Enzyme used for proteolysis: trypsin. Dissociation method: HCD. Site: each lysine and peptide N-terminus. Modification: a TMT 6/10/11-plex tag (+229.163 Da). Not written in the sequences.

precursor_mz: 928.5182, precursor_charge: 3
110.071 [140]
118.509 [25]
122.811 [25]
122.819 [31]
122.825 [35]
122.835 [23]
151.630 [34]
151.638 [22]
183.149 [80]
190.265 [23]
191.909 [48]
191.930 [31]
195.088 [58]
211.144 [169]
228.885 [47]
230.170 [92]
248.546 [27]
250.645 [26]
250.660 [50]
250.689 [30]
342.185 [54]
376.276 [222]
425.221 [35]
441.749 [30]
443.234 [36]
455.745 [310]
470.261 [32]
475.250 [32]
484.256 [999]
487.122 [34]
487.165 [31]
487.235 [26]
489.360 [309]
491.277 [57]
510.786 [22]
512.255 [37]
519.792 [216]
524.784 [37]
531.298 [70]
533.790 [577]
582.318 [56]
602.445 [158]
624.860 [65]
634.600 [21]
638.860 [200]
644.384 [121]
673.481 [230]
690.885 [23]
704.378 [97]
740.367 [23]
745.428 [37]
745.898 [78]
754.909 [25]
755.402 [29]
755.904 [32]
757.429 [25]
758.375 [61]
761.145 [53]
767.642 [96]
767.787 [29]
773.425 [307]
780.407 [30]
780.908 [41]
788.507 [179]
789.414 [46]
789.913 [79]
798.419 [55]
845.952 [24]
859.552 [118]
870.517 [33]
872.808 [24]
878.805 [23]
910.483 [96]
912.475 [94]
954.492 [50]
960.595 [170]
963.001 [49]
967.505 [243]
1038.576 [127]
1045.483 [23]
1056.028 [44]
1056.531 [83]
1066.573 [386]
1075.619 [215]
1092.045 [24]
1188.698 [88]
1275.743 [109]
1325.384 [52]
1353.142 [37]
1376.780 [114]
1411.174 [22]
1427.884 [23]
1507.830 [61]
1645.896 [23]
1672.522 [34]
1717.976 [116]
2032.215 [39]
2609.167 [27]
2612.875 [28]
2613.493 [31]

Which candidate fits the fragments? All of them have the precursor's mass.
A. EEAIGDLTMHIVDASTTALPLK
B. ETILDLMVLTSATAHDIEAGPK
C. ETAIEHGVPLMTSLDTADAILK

Result: C, ETAIEHGVPLMTSLDTADAILK. Tally of matched b and y ions: 2 for A, 1 for B and 30 for C.

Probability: 99%
Annotated peaks:
110.07 immonium H
183.15 int. PL-CO
195.09 int. HG
211.14 int. PL
230.17 cleaved tag
342.19 int. PLM
376.28 y_1+
443.23 int. PLMT
455.75 b_6++
475.25 b_7-H2O++
484.26 b_7++
489.36 y_2+
524.78 b_8-H2O++
531.30 b_3+
533.79 b_8++
582.32 b_9++
602.45 y_3+
638.86 b_10++
644.38 b_4+
673.48 y_4+
704.38 b_11++
745.43 a_5+
745.90 b_12-H2O++
754.91 b_12++
773.43 b_5+
788.51 y_5+
789.41 b_13-H2O++
789.91 b_13-H2O++ isotope
798.42 b_13++
845.95 b_14-H2O++
859.55 y_6+
910.48 b_6+
912.48 b_15++
960.60 y_7+
963.00 b_16++
967.51 b_7+
1038.58 a_8+
1056.03 b_18++
1056.53 b_18++ isotope
1066.57 b_8+
1075.62 y_8+
1188.70 y_9+
1275.74 y_10+
1376.78 y_11+
1507.83 y_12+
1717.98 y_14+